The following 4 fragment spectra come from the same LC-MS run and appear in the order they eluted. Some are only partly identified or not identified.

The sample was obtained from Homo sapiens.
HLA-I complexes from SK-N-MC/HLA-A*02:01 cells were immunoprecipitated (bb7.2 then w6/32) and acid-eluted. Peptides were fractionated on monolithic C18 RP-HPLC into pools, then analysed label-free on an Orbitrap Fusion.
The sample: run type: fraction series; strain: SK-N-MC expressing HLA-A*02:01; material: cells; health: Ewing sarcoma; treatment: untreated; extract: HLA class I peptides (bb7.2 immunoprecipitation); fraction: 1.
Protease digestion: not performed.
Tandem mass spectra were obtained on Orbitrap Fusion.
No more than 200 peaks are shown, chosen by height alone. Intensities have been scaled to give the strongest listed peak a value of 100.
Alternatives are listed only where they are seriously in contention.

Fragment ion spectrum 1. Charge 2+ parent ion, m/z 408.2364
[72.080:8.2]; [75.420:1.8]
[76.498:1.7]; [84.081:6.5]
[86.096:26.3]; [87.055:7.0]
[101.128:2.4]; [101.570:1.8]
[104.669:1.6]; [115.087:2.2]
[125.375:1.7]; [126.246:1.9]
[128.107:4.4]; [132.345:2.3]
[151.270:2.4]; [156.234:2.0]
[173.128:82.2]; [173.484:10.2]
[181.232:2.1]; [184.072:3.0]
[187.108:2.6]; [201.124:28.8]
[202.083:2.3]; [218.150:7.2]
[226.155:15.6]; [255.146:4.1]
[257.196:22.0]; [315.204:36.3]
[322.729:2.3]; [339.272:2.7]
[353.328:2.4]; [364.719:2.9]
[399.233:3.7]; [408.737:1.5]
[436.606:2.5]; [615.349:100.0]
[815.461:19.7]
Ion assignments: no assignments
Leading candidate: no peptide assigned

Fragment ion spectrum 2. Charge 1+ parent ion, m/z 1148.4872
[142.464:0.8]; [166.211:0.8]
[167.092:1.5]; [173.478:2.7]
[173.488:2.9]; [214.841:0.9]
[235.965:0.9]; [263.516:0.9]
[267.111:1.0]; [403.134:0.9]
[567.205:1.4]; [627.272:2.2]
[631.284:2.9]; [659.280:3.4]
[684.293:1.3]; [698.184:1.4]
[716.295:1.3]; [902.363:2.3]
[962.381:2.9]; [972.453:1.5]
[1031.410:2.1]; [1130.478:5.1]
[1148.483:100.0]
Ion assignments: 627.272 (y6) | 684.293 (y7 +G) | 962.381 (y9 +YD) | 659.280 (b6) | 716.295 (b7 +G) | 902.363 (b9 +GE) | 1031.410 (b10 +E) | 631.284 (a6) | 1130.478 (prec-H2O) | 1148.483 (prec)
Leading candidate: SVYDGHGGEEV
Match confidence: 0.99
Precursor error: +1.5 ppm
Backbone bonds with an ion: 7 of 10
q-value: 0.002
Residues the ladder does not order: S1-V2, Y3-D4, G8-E9

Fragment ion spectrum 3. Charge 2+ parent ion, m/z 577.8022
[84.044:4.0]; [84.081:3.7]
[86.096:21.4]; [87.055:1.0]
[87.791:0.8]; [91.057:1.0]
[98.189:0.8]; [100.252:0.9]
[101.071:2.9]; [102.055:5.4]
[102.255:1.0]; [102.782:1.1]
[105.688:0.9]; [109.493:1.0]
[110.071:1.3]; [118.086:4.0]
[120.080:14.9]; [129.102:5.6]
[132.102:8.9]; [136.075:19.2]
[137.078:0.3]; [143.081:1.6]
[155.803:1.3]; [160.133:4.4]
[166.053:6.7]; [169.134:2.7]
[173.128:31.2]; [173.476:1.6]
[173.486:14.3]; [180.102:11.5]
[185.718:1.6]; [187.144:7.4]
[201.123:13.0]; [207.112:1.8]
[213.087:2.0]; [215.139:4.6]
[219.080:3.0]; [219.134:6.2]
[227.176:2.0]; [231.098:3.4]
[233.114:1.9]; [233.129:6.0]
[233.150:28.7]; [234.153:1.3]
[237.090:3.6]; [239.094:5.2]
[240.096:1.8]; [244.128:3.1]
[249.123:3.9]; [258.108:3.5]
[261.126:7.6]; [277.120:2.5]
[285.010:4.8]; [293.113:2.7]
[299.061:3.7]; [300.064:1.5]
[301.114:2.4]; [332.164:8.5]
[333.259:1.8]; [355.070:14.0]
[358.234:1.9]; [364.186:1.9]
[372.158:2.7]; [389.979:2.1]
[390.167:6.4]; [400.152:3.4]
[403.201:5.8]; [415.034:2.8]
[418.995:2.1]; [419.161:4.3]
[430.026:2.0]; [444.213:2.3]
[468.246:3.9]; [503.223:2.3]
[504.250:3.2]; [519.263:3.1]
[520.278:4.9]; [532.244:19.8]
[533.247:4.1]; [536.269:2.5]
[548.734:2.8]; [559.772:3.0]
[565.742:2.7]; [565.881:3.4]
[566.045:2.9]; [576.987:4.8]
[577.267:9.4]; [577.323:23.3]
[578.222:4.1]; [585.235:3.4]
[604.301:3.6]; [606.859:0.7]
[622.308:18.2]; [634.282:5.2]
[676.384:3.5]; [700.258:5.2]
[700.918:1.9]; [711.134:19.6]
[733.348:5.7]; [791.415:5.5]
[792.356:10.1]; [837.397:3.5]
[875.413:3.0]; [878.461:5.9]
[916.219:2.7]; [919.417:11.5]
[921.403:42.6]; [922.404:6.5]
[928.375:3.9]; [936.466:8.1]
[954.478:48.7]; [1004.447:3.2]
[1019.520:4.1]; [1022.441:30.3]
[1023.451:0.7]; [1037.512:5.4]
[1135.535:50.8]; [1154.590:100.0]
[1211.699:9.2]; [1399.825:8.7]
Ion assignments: 118.086 (y1 +V) | 219.134 (y2 +T) | 676.384 (y6) | 791.415 (y7 +D) | 954.478 (y8 +Y) | 201.123 (b2 +SI) | 364.186 (b3 +Y) | 936.466 (b8) | 1037.512 (b9 +T) | 519.263 (b9^2) | 173.128 (a2) | 1154.590 (prec) | 520.278 (internal IYDK) | 84.044 (immonium E-H2O) | 84.081 (immonium K-NH3) | 86.096 (immonium L/I) | 102.055 (immonium E) | 136.075 (immonium Y) | 137.078 (immonium Y+i)
Leading candidate: SIYDKLSETV
Match confidence: 0.75
Probable second peptide in the scan: LM(ox)AAEPYETI, charge 2, m/z 577.28; its peaks: 132.102 (y1) | 233.150 (y2) | 261.126 (b2) | 332.164 (b3) | 403.201 (b4) | 532.244 (b5) | 622.308 (y5) | 792.356 (b7) | 921.403 (b8)

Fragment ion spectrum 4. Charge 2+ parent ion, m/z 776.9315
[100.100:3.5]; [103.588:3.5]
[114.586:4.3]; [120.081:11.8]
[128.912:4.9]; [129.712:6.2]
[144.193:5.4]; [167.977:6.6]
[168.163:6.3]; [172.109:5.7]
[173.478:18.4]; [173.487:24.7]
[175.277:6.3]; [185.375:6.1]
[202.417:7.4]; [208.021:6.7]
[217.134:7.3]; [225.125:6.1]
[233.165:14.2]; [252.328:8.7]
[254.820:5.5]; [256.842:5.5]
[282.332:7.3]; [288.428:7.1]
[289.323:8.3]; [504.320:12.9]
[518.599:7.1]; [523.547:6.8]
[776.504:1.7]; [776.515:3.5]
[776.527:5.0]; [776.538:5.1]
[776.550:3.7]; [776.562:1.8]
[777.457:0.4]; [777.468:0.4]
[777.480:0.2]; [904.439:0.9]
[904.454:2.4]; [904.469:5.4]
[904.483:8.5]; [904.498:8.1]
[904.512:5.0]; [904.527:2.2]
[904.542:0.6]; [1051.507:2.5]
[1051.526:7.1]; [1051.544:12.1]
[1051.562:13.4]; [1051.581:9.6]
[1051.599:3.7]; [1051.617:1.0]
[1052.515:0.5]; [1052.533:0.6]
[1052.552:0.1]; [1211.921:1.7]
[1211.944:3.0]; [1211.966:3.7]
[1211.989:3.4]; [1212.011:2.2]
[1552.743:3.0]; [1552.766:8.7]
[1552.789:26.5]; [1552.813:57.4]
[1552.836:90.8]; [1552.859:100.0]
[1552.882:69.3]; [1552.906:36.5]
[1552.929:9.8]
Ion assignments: no assignments
Leading candidate: no peptide assigned